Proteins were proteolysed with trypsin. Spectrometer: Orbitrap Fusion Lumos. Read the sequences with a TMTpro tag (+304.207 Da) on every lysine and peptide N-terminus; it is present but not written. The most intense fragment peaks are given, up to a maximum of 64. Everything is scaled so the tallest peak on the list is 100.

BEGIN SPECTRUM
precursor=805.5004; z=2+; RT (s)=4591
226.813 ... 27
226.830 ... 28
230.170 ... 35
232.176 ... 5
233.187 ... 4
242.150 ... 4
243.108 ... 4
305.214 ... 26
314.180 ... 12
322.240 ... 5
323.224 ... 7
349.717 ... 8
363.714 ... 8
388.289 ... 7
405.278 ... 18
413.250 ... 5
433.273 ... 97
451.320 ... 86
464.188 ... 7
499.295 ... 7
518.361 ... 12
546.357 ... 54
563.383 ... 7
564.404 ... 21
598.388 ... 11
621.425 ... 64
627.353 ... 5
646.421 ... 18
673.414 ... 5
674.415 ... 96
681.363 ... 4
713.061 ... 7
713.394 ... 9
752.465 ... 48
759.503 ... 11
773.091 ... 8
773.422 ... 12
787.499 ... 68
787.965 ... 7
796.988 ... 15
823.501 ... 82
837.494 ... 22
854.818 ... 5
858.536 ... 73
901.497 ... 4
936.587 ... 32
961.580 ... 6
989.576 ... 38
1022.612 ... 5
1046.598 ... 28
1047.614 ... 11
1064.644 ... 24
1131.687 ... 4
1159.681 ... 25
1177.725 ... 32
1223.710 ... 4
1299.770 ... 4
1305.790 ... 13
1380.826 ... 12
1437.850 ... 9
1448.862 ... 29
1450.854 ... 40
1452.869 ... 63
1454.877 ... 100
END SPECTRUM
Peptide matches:
* QLQIAMGLK (confidence 0.99)
Mass error: -1.2 ppm; Matched intensity: 64%; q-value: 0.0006; Residues whose order the peaks leave open: none
Assignments: 451.32 -> y1, 564.40 -> y2, 621.43 -> y3, 752.47 -> y4, 823.50 -> y5, 936.59 -> y6, 1064.64 -> y7, 1177.73 -> y8, 433.27 -> b1, 546.36 -> b2, 674.42 -> b3, 787.50 -> b4, 858.54 -> b5, 989.58 -> b6, 1046.60 -> b7, 1159.68 -> b8, 1047.61 -> y7-NH3, 405.28 -> a1, 518.36 -> a2, 646.42 -> a3, 759.50 -> a4, 961.58 -> a6, 1131.69 -> a8, 796.99 -> precursor-NH3 2+, 242.15 -> internal LQ, 305.21 -> tag ion